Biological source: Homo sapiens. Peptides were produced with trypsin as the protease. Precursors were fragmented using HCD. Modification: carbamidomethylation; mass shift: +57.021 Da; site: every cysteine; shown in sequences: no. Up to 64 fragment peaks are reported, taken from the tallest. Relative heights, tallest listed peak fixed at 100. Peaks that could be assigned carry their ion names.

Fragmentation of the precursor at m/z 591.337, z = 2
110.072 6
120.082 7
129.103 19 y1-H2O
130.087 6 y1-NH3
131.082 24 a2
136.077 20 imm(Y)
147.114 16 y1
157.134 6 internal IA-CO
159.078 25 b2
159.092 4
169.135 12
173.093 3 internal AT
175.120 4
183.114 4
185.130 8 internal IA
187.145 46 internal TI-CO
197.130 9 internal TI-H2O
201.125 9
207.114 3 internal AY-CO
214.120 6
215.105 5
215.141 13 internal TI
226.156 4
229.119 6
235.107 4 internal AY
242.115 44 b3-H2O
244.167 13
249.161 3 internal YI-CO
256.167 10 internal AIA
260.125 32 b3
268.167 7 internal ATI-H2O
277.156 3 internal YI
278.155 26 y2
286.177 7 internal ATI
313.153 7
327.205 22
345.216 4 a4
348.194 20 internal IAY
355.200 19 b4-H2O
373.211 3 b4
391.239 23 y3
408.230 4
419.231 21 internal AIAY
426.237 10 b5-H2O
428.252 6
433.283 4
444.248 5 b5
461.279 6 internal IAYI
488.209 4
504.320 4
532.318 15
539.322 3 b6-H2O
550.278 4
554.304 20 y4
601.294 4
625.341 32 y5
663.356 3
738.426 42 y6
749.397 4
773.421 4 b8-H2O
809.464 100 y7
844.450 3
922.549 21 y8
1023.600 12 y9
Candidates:
1. SATIAIAYIMK	0.99
Formula: C54H92N12O15S